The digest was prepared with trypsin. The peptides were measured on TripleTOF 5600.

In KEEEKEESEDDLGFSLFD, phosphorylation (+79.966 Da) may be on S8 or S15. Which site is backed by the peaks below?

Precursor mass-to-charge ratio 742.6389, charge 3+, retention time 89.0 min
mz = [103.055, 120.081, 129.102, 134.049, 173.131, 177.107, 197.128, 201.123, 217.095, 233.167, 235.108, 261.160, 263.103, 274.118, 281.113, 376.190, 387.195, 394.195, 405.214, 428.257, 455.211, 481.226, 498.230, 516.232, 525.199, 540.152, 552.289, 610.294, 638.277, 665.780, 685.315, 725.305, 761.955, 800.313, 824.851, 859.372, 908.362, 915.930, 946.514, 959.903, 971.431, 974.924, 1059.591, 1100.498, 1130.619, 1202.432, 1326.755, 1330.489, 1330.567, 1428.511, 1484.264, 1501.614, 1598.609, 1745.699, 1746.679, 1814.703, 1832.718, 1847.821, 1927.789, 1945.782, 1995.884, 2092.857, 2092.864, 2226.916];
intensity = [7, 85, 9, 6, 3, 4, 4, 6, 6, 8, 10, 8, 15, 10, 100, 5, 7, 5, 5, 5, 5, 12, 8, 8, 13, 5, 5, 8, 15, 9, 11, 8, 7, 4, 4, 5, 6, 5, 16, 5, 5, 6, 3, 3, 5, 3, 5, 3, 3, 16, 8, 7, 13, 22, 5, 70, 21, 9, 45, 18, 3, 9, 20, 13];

The observation of b(11) at 1428.511, b(13) at 1598.609 and b(14) at 1745.699 is consistent with S8 and inconsistent with S15. Position of the modification: S8. Written out: KEEEKEES(+79.97)EDDLGFSLFD.

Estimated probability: 0.99
Peak annotations:
120.081 → imm. F
201.123 → int(SL)
217.095 → int(FS-H2O)
233.167 → int(LF-CO)
235.108 → int(FS)
261.160 → int(LF)
263.103 → y(2)-H2O
281.113 → y(2)
376.190 → y(3)-H2O
394.195 → y(3)
405.214 → int(LGFS)
481.226 → y(4)
516.232 → b(4)
610.294 → y(5)-H2O
665.780 → b(11)-H3PO4++
685.315 → y(6)
908.362 → b(15)-NH3++
971.431 → b(8)-H3PO4
1428.511 → b(11)
1598.609 → b(13)
1745.699 → b(14)
1814.703 → b(15)-H2O
1832.718 → b(15)
1847.821 → b(16)-H3PO4
1927.789 → b(16)-H2O
1945.782 → b(16)
2092.864 → b(17)